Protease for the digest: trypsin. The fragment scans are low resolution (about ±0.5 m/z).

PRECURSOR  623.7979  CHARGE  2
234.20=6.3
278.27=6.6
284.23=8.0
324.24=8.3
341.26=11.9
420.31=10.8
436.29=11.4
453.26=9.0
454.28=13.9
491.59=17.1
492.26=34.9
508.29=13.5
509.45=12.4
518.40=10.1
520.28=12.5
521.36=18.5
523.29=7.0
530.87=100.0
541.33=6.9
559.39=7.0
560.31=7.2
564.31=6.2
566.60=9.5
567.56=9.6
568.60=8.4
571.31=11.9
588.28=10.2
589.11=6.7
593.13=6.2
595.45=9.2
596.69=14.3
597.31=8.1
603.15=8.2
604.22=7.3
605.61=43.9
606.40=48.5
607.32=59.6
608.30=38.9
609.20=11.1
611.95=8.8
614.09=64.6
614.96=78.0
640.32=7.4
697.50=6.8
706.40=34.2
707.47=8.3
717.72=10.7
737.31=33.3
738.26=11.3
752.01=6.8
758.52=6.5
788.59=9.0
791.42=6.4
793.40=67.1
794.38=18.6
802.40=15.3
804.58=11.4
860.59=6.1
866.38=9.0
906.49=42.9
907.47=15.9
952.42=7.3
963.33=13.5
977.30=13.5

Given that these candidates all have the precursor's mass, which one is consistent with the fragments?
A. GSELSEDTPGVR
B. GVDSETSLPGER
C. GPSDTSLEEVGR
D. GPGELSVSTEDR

Selected: D, GPGELSVSTEDR.

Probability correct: 99%
Fragment matches:
parent-H2O++	614.96
y7	793.40
y5	607.32
y8	906.49
y6	706.40
y7 M+1	794.38
y8 M+1	907.47
b5	454.28
y4	520.28
b4	341.26
b5-H2O	436.29
y9++	518.40
y11++	595.45
y6 M+1	707.47
b7	640.32
b6-H2O	523.29
b6	541.33